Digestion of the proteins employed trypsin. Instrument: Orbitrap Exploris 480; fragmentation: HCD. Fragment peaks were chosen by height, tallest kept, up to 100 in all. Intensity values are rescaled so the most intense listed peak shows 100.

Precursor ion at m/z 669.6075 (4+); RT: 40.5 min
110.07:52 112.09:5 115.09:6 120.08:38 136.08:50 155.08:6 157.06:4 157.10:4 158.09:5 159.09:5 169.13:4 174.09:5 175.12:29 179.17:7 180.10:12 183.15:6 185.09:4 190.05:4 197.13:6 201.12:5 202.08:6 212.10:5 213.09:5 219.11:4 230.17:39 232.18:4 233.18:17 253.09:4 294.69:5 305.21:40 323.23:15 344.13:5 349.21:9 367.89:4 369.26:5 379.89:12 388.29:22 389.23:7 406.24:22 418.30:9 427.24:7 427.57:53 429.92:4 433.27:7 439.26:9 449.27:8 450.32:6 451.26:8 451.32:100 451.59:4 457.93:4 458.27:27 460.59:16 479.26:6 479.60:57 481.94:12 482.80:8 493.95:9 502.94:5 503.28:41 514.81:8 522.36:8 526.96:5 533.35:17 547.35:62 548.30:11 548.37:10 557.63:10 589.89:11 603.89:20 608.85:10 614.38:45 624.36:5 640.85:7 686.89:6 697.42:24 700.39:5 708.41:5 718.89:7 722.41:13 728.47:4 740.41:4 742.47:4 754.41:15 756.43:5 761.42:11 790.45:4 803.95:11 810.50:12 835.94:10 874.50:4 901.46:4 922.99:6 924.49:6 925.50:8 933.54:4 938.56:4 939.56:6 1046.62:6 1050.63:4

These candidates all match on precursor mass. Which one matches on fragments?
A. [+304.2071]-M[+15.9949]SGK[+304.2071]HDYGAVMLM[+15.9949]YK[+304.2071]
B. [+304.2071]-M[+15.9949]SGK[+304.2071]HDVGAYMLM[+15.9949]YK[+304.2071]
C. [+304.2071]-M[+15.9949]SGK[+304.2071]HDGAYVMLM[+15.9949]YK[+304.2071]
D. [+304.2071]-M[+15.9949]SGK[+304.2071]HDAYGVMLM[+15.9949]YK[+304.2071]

B, peptide [+304.2071]-M[+15.9949]SGK[+304.2071]HDVGAYMLM[+15.9949]YK[+304.2071]. Matches (b and y ions) = 12 for A, 16 for B, 12 for C and 12 for D.

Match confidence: near certain
Peak annotations:
451.32: y1
614.38: y2
761.42: y3
874.50: y4
503.28: y5 2+
514.81: b4 2+
389.23: b5 3+
640.85: b6 2+
427.57: b6 3+
460.59: b7 3+
718.89: b8 2+
479.60: b8 3+
754.41: b9 2+
835.94: b10 2+
557.63: b10 3+
901.46: b11 2+
697.42: y3-CH4SO
810.50: y4-CH4SO
110.07: immonium H
136.08: immonium Y
305.21: tag ion